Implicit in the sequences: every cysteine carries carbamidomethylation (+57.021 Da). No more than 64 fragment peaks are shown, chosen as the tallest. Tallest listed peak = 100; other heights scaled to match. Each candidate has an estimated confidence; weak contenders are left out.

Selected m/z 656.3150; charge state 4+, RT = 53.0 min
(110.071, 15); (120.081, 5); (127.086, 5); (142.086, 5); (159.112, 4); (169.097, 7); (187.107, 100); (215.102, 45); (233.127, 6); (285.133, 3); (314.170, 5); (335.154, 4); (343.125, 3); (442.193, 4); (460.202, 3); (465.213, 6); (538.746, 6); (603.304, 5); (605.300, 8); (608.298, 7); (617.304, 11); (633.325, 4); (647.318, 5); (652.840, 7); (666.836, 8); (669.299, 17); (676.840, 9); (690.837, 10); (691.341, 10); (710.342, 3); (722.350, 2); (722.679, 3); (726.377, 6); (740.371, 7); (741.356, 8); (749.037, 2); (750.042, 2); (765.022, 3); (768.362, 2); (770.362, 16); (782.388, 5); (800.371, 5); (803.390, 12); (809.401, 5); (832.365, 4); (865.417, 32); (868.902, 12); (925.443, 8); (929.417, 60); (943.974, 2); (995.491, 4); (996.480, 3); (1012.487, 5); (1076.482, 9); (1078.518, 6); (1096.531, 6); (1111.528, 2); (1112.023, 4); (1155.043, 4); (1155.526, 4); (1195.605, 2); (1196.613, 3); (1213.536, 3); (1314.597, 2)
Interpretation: DVVSGSEVLHWVTHFPYPM[Oxidation]YSR, probability 0.99
Chemical formula: C121H172N30O34S
Calculated mass: 2621.2373 Da
Mass error: -2.4 ppm
Intensity explained: 72%
Source protein: StAR-related lipid transfer protein 7, mitochondrial (STARD7, Q9NQZ5)
Location: 205-226
Residues the ladder does not order: D1-V2, S6-V8, P18-R22
Peak annotations:
(110.071, 15) H immonium; (120.081, 5) F immonium; (127.086, 5) ?; (142.086, 5) ?; (159.112, 4) ?; (169.097, 7) ?; (187.107, 100) a2; (215.102, 45) b2; (233.127, 6) ?; (285.133, 3) internal-HF; (314.170, 5) b3; (335.154, 4) y5^2; (343.125, 3) ?; (442.193, 4) ?; (460.202, 3) ?; (465.213, 6) y7^2; (538.746, 6) y8^2; (603.304, 5) ?; (605.300, 8) b11^2; (608.298, 7) ?; (617.304, 11) y14^3; (633.325, 4) ?; (647.318, 5) ?; (652.840, 7) ?; (666.836, 8) ?; (669.299, 17) y5; (676.840, 9) ?; (690.837, 10) ?; (691.341, 10) ?; (710.342, 3) ?; (722.350, 2) y17^3; (722.679, 3) y17^3 isotope; (726.377, 6) ?; (740.371, 7) ?; (741.356, 8) y18^3; (749.037, 2) ?; (750.042, 2) ?; (765.022, 3) ?; (768.362, 2) y6-64; (770.362, 16) y19^3; (782.388, 5) ?; (800.371, 5) y12^2; (803.390, 12) y20^3; (809.401, 5) ?; (832.365, 4) y6; (865.417, 32) y7-64; (868.902, 12) y13^2; (925.443, 8) y14^2; (929.417, 60) y7; (943.974, 2) ?; (995.491, 4) ?; (996.480, 3) ?; (1012.487, 5) y8-64; (1076.482, 9) y8; (1078.518, 6) ?; (1096.531, 6) ?; (1111.528, 2) y18^2; (1112.023, 4) y18^2 isotope; (1155.043, 4) y19^2; (1155.526, 4) ?; (1195.605, 2) ?; (1196.613, 3) ?; (1213.536, 3) y9; (1314.597, 2) y10

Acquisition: Organism of origin: Homo sapiens. Proteins were digested with trypsin. Fragmentation method: HCD.